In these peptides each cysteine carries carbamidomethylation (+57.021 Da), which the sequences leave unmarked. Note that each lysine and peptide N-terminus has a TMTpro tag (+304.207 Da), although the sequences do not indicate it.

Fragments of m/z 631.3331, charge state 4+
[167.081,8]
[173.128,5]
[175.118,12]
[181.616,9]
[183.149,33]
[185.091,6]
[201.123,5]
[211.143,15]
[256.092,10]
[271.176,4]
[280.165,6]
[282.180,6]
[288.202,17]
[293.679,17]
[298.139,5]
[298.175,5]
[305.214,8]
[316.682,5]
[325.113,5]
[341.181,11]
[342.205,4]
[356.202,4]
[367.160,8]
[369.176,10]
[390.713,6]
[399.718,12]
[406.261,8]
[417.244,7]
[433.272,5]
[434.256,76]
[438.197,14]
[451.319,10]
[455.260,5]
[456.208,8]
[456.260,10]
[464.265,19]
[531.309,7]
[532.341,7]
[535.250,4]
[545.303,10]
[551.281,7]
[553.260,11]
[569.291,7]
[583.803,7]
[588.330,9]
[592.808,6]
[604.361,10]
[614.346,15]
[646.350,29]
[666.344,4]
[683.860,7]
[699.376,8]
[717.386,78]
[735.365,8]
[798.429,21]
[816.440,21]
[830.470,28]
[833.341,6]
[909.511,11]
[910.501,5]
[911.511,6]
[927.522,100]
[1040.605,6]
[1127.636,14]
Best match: EPT[Phospho]PSIASDISLPIATQELR (prob. 80%); else EPTPS[Phospho]IASDISLPIATQELR (prob. 10%); else EPTPSIAS[Phospho]DISLPIATQELR (prob. 5%)
From protein: Extended synaptotagmin-2 (ESYT2, A0FGR8) | Protein positions: 751-770 | Neutral mass: 2521.303 Da
Fragment annotation, taking the likeliest candidate: 167.08 -> int PS-H2O, 173.13 -> int SI-CO, 175.12 -> y1, 183.15 -> int LP-CO, 185.09 -> int PS, 201.12 -> int SI, 211.14 -> int LP, 271.18 -> y2-NH3, 280.17 -> int PSI-H2O, 282.18 -> int PIA, 288.20 -> y2, 298.18 -> int PSI, 305.21 -> whole tag, 406.26 -> a1, 417.24 -> y3, 434.26 -> b1, 455.26 -> y8-H2O 2+, 464.27 -> y8 2+, 531.31 -> b2, 545.30 -> y4, 614.35 -> b3-H3PO4, 646.35 -> y5, 699.38 -> y6-H2O, 717.39 -> y6, 798.43 -> b5-H3PO4, 830.47 -> y7, 909.51 -> y8-H2O, 910.50 -> y8-NH3, 911.51 -> b6-H3PO4, 927.52 -> y8, 1040.61 -> y9, 1127.64 -> y10

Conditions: The sample under study is from Homo sapiens. Enzyme used for proteolysis: trypsin. Mass spectrometer: Orbitrap Eclipse. Fragmentation method: HCD.